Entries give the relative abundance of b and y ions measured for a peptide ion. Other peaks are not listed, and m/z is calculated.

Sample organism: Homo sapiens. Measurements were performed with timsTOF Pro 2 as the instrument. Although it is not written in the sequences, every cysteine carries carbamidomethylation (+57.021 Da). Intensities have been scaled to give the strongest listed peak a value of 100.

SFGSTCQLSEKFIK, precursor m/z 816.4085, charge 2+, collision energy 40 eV
```
407.2653 | 90 <y3>
480.2089 | 55 <b5>
535.3602 | 66 <y4>
664.4028 | 27 <y5>
751.4349 | 57 <y6>
768.2981 | 100 <b7>
864.5189 | 47 <y7>
881.3822 | 42 <b8>
1152.6082 | 47 <y9>
1225.5518 | 28 <b11>
1253.6559 | 67 <y10>
1372.6202 | 55 <b12>
1397.7094 | 39 <y12>
1485.7042 | 45 <b13>
```

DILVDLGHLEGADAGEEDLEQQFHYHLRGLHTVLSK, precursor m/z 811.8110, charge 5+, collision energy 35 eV
```
229.1183 | 68 <b2>
342.2024 | 79 <b3>
441.2708 | 71 <b4>
556.2977 | 64 <b5>
581.8088 | 48 <b11++>
630.8804 | 59 <y11++>
684.4039 | 63 <y6>
780.9415 | 85 <y13++>
854.4757 | 49 <y14++>
1110.5188 | 33 <b21++>
1161.1111 | 64 <y19++>
1225.6324 | 100 <y20++>
1290.1537 | 45 <y21++>
```

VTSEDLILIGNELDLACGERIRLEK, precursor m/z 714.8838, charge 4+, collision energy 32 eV
```
532.2249 | 55 <b5>
616.3324 | 59 <y10++>
645.3090 | 30 <b6>
672.8745 | 48 <y11++>
730.3879 | 65 <y12++>
758.3931 | 62 <b7>
786.9299 | 38 <y13++>
851.4512 | 62 <y14++>
871.4771 | 45 <b8>
908.4727 | 100 <y15++>
936.9835 | 61 <y16++>
984.5612 | 21 <b9>
993.5255 | 72 <y17++>
1050.0675 | 47 <y18++>
1106.6095 | 43 <y19++>
1344.7416 | 19 <y11>
```

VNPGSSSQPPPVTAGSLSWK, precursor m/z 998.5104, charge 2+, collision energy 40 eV
```
620.3402 | 58 <y5>
629.2889 | 80 <b7>
748.3988 | 34 <y7>
757.3475 | 100 <b8>
849.4465 | 45 <y8>
854.4003 | 67 <b9>
1142.6205 | 20 <y11>
1239.6732 | 52 <y12>
```

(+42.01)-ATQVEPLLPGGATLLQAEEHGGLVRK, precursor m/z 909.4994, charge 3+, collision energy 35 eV
```
343.1612 | 32 <b3>
442.2296 | 100 <b4>
571.2722 | 51 <b5>
629.4093 | 22 <y6>
668.3250 | 15 <b6>
766.4683 | 6 <y7>
781.4091 | 10 <b7>
868.4761 | 20 <y17++>
894.4931 | 31 <b8>
895.5108 | 10 <y8>
917.0025 | 76 <y18++>
973.5446 | 2 <y19++>
1030.0865 | 16 <y20++>
1078.6129 | 90 <y21++>
1143.1343 | 46 <y22++>
1192.6685 | 29 <y23++>
1223.6492 | 19 <y11>
1256.6978 | 12 <y24++>
```

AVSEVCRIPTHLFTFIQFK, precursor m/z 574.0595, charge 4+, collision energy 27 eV
```
535.3239 | 52 <y4>
590.8293 | 71 <y9++>
646.2865 | 100 <b6>
783.4399 | 85 <y6>
930.5084 | 18 <y7>
```